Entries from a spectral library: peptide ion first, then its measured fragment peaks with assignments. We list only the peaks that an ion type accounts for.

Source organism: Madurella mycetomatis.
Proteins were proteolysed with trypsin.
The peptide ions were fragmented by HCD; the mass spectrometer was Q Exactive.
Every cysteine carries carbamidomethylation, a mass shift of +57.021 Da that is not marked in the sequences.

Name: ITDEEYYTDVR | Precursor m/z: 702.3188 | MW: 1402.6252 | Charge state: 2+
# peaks
158.092 | 71 "y1-NH3"
175.119 | 409 "y1"
187.144 | 204 "a2"
197.129 | 70 "b2-H2O"
215.139 | 140 "b2"
257.161 | 85 "y2-NH3"
274.187 | 999 "y2"
312.154 | 56 "b3-H2O"
346.125 | 73 "int TDE"
374.121 | 89 "int DEE"
389.218 | 46 "y3"
473.239 | 39 "y4-NH3"
475.166 | 51 "int TDEE"
490.262 | 52 "y4"
543.211 | 45 "int YYTD"
653.330 | 206 "y5"
816.384 | 368 "y6"
927.426 | 72 "y7-H2O"
945.417 | 188 "y7"
1056.454 | 76 "y8-H2O"
1074.466 | 188 "y8"
1189.505 | 247 "y9"
1290.554 | 138 "y10"
P(correct): 99%

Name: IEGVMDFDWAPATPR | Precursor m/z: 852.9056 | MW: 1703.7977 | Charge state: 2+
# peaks
157.097 | 43 "int GV"
158.093 | 33 "y1-NH3"
159.091 | 120 "immonium W"
169.060 | 45 "int EG-H2O"
169.097 | 53 "int AP"
175.119 | 103 "y1"
187.071 | 165 "int EG"
215.139 | 411 "a2"
219.080 | 24 "int MD-CO"
235.107 | 35 "int DF-CO"
240.134 | 72 "int APA"
243.133 | 618 "b2"
247.075 | 110 "int MD"
252.134 | 31 "int PAT-H2O"
255.144 | 256 "y2-NH3"
263.102 | 48 "int DF"
268.129 | 50 "int EGV-H2O"
270.145 | 100 "int PAT"
272.171 | 298 "y2"
274.119 | 33 "int DW-CO"
286.138 | 171 "int EGV"
288.138 | 24 "int GVM"
300.155 | 759 "b3"
302.115 | 43 "int DW"
341.183 | 33 "int APAT"
346.143 | 45 "int VMD"
355.204 | 24 "y3-H2O"
356.191 | 59 "y3-NH3"
371.229 | 220 "a4"
373.150 | 43 "int DWA"
373.219 | 61 "y3"
378.130 | 76 "int DFD"
394.145 | 28 "int MDF"
399.224 | 54 "b4"
403.162 | 51 "int GVMD"
417.180 | 30 "int EGVM"
444.258 | 44 "y4"
449.178 | 26 "int FDW"
509.169 | 93 "int MDFD"
523.297 | 55 "y5-H2O"
524.283 | 172 "y5-NH3"
541.308 | 868 "y5"
595.323 | 42 "y6-NH3"
612.344 | 420 "y6"
780.412 | 44 "y7-H2O"
798.424 | 999 "y7"
896.421 | 24 "y8-NH3"
913.451 | 400 "y8"
1060.520 | 464 "y9"
1175.547 | 413 "y10"
1306.588 | 434 "y11"
1462.675 | 189 "y13"
P(correct): 99%

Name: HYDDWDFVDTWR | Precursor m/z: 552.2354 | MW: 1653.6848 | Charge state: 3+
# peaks
158.092 | 103 "y1-NH3"
159.092 | 660 "immonium W"
175.119 | 371 "y1"
215.103 | 31 "int VD"
219.149 | 116 "int FV-CO"
235.108 | 113 "int DF-CO"
247.143 | 31 "int FV"
251.103 | 23 "int YD-CO"
260.139 | 104 "int TW-CO"
263.101 | 22 "int DF"
273.134 | 460 "a2"
279.097 | 26 "int YD"
288.134 | 77 "int TW"
301.129 | 529 "b2"
344.172 | 203 "y2-NH3"
350.124 | 30 "b5-H2O^2+"
361.199 | 146 "y2"
394.125 | 91 "int YDD"
398.145 | 180 "b3-H2O"
416.154 | 126 "b3"
444.234 | 37 "y3-H2O"
445.222 | 44 "y3-NH3"
462.246 | 801 "y3"
513.170 | 36 "b4-H2O"
531.183 | 485 "b4"
559.262 | 110 "y4-H2O"
560.252 | 83 "y4-NH3"
577.270 | 999 "y4"
676.340 | 524 "y5"
689.264 | 110 "a5"
699.258 | 35 "b5-H2O"
717.261 | 85 "b5"
814.277 | 65 "b6-H2O"
823.412 | 201 "y6"
832.289 | 565 "b6"
938.439 | 45 "y7"
979.354 | 61 "b7"
P(correct): 99%